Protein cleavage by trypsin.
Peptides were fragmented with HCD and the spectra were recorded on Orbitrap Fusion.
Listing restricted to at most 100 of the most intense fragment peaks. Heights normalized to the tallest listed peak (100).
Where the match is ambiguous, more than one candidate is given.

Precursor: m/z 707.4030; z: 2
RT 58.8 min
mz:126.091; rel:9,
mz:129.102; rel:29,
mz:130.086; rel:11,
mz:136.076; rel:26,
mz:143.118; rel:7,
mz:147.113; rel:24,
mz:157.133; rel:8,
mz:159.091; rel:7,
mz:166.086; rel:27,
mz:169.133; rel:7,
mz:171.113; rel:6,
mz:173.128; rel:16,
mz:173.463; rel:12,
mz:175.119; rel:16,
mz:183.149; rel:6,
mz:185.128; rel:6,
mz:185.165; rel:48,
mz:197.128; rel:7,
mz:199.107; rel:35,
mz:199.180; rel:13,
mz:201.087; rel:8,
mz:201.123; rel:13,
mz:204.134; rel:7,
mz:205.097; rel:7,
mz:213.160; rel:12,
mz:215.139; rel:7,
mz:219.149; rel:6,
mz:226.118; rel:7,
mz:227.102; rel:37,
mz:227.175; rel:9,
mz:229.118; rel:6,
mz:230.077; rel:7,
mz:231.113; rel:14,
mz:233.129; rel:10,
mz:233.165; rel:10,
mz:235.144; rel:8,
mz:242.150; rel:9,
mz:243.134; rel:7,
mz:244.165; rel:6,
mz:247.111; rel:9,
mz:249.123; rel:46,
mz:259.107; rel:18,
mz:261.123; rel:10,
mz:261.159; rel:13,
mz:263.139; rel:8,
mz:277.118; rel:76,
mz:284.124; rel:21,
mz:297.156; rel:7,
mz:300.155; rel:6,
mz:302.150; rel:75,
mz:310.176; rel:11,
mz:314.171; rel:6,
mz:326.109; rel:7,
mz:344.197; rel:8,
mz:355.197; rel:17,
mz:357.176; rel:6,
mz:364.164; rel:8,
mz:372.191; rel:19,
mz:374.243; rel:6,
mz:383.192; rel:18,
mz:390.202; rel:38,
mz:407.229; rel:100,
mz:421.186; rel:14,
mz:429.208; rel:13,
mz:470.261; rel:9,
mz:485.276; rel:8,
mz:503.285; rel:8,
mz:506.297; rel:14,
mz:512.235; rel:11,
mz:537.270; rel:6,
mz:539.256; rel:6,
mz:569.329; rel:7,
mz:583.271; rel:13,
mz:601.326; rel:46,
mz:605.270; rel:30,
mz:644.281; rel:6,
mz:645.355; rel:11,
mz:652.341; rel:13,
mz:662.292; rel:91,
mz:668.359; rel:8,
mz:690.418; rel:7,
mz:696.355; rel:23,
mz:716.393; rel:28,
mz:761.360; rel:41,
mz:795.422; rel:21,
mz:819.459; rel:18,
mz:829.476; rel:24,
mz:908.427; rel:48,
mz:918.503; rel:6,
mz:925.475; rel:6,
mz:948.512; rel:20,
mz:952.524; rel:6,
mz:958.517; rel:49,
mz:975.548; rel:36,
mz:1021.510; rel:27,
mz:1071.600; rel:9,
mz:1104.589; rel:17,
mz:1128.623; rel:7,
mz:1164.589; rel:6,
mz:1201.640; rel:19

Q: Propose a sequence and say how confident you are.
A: LVPEGVEALVPYK
P(correct): 99%
Other possibilities: -

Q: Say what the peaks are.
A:
129.102 y1-H2O
130.086 y1-NH3
136.076 imm Y
147.113 y1
185.165 a2
213.160 b2
284.124 PEG internal
300.155 VEA internal
310.176 y2
314.171 EAL internal
357.176 GVEA internal
383.192 VPEG internal
390.202 y3-NH3
407.229 y3
506.297 y4
512.235 PEGVE internal
583.271 PEGVEA internal
601.326 y11++
690.418 y6
795.422 b8
819.459 y7
958.517 y9-NH3
975.548 y9
1104.589 y10
1201.640 y11
Likely interfering peptide: EFIIFVGPSGC(+57.02)GK (2+), giving y2 204.134, b2 277.118, y3 364.164, y4 421.186, b4 503.285, y6 605.270, y7 662.292, y8 761.360, y9 908.427, y10 1021.510